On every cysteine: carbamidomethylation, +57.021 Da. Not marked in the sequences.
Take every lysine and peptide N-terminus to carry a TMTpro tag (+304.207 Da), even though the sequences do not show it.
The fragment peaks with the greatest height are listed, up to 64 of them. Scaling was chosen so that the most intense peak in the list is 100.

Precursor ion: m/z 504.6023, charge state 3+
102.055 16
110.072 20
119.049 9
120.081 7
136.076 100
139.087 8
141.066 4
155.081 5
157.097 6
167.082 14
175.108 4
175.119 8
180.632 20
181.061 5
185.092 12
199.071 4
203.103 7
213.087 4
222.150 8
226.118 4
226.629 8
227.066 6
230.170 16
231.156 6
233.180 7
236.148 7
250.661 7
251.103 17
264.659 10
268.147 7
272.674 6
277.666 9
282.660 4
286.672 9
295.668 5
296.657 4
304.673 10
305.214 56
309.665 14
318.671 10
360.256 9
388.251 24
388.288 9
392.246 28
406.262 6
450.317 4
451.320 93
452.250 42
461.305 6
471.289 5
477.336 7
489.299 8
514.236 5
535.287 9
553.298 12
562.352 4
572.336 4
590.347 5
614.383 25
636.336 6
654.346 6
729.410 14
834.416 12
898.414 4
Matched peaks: 102.06 = imm(E); 136.08 = imm(Y); 305.21 = cleaved tag; 451.32 = y1; 452.25 = b1; 489.30 = b2-CH4SO; 535.29 = b2-H2O; 553.30 = b2; 590.35 = b3-CH4SO; 614.38 = y2; 636.34 = b3-H2O; 654.35 = b3; 729.41 = y3; 834.42 = b5-CH4SO; 898.41 = b5
Rank 1: M(ox)TTEDYK (confidence 0.99)
PTMs: oxidation on M1
Monoisotopic mass: 1510.7834 Da
Bond coverage: 6 of 6
From protein: Zinc finger protein 185 (ZNF185, O15231)
Location: 136-142
Organism: Homo sapiens

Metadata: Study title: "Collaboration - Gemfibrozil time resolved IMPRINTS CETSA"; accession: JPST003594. Sample origin: Homo sapiens. Conditions of this sample: strain: PC3; fraction: 5. Digestion was done with trypsin. MS instrument: Q Exactive | fragmentation: HCD.